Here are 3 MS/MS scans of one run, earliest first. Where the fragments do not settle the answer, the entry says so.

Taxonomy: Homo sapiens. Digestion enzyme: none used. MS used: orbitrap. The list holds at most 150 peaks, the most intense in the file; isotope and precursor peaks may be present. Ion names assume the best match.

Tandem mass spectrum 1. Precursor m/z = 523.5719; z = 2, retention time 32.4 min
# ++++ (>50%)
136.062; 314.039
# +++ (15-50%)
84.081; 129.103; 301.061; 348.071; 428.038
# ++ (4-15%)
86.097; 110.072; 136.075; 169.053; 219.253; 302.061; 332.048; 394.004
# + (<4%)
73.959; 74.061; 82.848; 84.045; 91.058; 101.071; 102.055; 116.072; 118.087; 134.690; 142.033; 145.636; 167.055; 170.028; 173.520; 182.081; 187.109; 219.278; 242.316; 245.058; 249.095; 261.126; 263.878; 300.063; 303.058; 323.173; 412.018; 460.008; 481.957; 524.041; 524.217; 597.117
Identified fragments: none made
Ranked matches: unknown

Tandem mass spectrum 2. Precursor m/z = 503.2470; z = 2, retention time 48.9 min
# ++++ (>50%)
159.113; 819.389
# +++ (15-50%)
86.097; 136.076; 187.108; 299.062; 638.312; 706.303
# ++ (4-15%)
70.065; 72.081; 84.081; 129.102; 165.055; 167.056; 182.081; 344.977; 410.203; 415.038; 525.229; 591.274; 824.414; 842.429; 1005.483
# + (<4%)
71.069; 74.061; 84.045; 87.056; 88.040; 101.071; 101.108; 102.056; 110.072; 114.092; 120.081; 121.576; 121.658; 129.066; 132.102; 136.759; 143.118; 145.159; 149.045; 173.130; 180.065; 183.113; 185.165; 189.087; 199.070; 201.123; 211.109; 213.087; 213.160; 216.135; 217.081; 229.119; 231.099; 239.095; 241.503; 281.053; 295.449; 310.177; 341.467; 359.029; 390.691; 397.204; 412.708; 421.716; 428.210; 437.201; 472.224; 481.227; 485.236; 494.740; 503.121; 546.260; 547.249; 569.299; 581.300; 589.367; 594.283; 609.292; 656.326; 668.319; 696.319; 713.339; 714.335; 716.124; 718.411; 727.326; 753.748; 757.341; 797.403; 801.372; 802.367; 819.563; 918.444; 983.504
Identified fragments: none made
Ranked matches: no reliable match

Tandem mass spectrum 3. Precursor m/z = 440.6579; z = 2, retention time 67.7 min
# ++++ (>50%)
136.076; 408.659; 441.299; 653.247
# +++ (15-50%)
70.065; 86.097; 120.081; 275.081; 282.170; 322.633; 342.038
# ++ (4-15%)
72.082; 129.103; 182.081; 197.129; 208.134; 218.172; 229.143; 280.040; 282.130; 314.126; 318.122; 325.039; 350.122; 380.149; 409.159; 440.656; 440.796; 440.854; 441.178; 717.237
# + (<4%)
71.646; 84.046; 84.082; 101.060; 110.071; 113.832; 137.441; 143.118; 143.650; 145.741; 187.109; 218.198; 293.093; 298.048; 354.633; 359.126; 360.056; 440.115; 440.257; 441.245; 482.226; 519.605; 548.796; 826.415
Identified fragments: none made
Ranked matches: not identified